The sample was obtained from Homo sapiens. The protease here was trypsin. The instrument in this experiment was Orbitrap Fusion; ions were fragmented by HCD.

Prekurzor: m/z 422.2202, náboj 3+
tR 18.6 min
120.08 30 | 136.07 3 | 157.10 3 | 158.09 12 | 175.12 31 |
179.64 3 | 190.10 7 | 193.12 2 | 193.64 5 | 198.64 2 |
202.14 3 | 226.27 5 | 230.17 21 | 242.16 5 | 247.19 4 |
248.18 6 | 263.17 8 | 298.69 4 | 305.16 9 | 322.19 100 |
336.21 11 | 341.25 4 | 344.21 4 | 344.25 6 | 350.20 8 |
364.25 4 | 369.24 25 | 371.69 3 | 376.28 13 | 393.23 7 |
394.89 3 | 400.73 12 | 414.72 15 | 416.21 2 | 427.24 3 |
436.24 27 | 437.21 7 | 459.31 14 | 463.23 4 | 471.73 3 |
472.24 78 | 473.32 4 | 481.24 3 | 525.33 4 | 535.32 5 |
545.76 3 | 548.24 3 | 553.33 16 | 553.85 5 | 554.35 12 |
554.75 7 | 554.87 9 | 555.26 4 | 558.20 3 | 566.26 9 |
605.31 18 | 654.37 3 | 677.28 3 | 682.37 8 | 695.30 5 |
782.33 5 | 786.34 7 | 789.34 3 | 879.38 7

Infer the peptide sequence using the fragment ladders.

Given a precursor m/z of 422.2202 and a charge of 3+, the neutral mass equals 1263.639 Da.

Start at 19.018 (water plus a proton) and follow the y series from the C-terminus:
y1 175.12: +156.10 = R
y2 322.19: +147.07 = F
y3 437.21: +115.02 = D
y4 566.26: +129.05 = E
y5 695.30: +129.04 = E
y6 782.33: +87.03 = S
y7 879.38: +97.05 = P
What remains between the final y ion and the whole peptide (MH+)? 385.27 = R with the terminal +229.16

Calculated mass 1263.641 Da; matched peptide [+229.1629]-RPSEEDFR.

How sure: almost certain
Peak labels:
immonium F 120.08
y1-NH3 158.09
y1 175.12
b1++ 193.64
cleaved tag 230.17
y2-NH3 305.16
y2 322.19
b4++ 350.20
b5++ 414.72
precursor-H2O+++ 416.21
y3 437.21
b6-H2O++ 463.23
b6++ 472.24
y4-H2O 548.24
b3-NH3 553.33
y4 566.26
y5-H2O 677.28
b4-NH3 682.37
y5 695.30
y6 782.33
y7 879.38